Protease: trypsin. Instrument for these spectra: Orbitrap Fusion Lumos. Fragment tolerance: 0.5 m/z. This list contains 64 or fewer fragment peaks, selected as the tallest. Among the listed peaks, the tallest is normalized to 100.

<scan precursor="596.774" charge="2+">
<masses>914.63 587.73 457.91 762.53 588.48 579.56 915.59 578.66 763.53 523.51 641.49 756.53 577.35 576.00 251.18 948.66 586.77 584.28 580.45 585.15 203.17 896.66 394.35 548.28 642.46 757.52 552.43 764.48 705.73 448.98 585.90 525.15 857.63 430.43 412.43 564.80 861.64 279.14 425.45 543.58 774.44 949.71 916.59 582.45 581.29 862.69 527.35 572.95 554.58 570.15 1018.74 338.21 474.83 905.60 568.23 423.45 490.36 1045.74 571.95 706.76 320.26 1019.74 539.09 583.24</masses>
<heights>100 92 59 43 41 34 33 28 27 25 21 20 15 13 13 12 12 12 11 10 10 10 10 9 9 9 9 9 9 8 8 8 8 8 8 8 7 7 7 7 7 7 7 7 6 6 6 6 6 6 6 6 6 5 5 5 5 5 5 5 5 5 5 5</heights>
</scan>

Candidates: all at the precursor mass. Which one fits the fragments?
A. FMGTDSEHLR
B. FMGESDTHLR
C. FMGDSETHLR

Candidate A. The number of matched b and y ions is 13 for A, 11 for B and 9 for C.

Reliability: 99%
Ions assigned: 425.45: y3, 554.58: y4, 641.49: y5, 756.53: y6, 857.63: y7, 914.63: y8, 457.91: y8(2+), 1045.74: y9, 523.51: y9(2+), 279.14: b2, 552.43: b5, 905.60: b8, 1018.74: b9, 448.98: y8-18(2+), 251.18: a2, 587.73: parent-18(2+), 642.46: y5 M+1, 757.52: y6 M+1, 915.59: y8 M+1